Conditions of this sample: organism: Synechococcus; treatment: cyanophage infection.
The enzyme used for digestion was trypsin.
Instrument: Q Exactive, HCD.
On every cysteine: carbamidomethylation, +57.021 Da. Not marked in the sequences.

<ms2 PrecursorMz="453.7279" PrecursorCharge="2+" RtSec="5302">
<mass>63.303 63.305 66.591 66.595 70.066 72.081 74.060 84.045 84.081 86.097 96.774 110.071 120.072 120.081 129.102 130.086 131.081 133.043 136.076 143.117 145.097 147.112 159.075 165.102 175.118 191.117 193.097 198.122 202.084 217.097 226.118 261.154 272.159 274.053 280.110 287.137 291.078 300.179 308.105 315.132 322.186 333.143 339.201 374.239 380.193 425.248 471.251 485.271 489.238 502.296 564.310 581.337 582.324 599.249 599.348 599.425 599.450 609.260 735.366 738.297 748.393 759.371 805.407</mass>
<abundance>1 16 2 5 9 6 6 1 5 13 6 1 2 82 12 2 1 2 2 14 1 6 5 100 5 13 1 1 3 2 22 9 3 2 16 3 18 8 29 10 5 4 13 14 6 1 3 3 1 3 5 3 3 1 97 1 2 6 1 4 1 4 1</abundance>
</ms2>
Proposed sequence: FCPQLNK
Estimated probability: 99%
PTMs: only the fixed ones
Elemental formula: C40H63N11O11S
Calculated monoisotopic mass: 905.4429 Da
Matched intensity: 57%
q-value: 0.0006
Order taken from the database: none
Peak annotations:
70.07  P immonium
84.05  Q-NH3 immonium
84.08  K-NH3 immonium
86.10  L/I immonium
120.08  F immonium
129.10  y1-H2O
130.09  y1-NH3
133.04  C(cam) immonium
147.11  y1
198.12  int PQ-CO
226.12  int PQ
261.15  y2
280.11  a2
300.18  y5^2+
308.11  b2
339.20  int PQL
374.24  y3
380.19  y6^2+
485.27  y4-NH3
502.30  y4
582.32  y5-NH3
599.35  y5